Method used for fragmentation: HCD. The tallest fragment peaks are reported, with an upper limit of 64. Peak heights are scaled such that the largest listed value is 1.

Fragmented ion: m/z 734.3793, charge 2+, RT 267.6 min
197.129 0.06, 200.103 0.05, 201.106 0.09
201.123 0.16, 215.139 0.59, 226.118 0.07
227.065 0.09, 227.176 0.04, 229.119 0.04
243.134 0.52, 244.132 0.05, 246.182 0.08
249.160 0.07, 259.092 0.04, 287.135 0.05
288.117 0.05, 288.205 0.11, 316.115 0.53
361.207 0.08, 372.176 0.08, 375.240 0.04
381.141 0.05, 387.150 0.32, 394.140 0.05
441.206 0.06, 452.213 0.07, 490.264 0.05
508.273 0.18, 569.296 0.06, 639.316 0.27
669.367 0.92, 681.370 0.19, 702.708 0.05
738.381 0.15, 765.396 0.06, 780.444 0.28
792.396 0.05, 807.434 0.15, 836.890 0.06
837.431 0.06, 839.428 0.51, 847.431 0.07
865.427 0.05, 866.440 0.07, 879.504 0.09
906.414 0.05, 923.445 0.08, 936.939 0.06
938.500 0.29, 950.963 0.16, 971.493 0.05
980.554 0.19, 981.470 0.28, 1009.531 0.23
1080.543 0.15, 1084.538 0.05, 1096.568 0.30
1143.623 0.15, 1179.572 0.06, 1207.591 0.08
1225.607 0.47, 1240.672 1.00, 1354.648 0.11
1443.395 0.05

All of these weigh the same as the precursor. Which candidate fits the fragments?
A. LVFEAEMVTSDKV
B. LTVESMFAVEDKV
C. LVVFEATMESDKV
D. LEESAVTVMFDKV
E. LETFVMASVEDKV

D
The matched b and y ions number 3 for A, 5 for B, 3 for C, 13 for D and 6 for E.

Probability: 99%
Marked peaks: 215.14 a2 | 243.13 b2 | 246.18 y2 | 288.12 internal ESA | 361.21 y3 | 372.18 b3 | 394.14 internal MFD | 490.26 y4-H2O | 508.27 y4 | 639.32 y5 | 738.38 y6 | 839.43 y7 | 938.50 y8 | 1009.53 y9 | 1096.57 y10 | 1207.59 y11-H2O | 1225.61 y11 | 1354.65 y12